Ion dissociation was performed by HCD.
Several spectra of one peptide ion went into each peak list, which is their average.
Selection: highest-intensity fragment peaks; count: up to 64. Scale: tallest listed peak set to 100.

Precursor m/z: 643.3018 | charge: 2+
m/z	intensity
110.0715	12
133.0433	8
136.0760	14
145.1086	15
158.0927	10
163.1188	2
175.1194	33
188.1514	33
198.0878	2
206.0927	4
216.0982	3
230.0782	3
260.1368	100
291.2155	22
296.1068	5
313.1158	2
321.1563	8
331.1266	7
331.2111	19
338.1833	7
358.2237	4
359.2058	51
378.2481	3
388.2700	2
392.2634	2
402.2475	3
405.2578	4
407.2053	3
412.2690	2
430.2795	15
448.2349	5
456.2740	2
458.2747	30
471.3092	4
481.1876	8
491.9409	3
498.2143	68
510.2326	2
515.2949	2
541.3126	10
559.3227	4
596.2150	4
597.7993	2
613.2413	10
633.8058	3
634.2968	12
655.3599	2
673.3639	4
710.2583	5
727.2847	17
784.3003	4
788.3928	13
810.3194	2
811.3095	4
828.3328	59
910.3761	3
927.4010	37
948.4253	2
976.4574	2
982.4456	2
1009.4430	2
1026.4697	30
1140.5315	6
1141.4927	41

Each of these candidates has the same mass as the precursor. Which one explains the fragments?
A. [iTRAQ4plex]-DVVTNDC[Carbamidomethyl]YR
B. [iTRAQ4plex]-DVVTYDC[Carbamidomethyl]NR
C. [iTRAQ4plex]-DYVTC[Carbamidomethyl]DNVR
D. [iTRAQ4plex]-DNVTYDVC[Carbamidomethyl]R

A fits best. Compare the matched b and y ions: 15 for A, 9 for B, 3 for C and 3 for D.

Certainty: 0.99
Fragment ions: 175.1194: y1, 338.1833: y2, 498.2143: y3, 613.2413: y4, 727.2847: y5, 828.3328: y6, 927.4010: y7, 1026.4697: y8, 260.1368: b1, 359.2058: b2, 458.2747: b3, 559.3227: b4, 673.3639: b5, 788.3928: b6, 948.4253: b7, 158.0927: y1-NH3, 321.1563: y2-NH3, 481.1876: y3-NH3, 596.2150: y4-NH3, 710.2583: y5-NH3, 810.3194: y6-H2O, 811.3095: y6-NH3, 910.3761: y7-NH3, 1009.4430: y8-NH3, 541.3126: b4-H2O, 655.3599: b5-H2O, 331.2111: a2, 430.2795: a3, 634.2968: parent-H2O²⁺, 198.0878: internal-TN-H2O, 216.0982: internal-TN, 230.0782: internal-ND, 313.1158: internal-TND-H2O, 331.1266: internal-TND, 133.0433: immonium C(cam), 136.0760: immonium Y, 145.1086: tag ion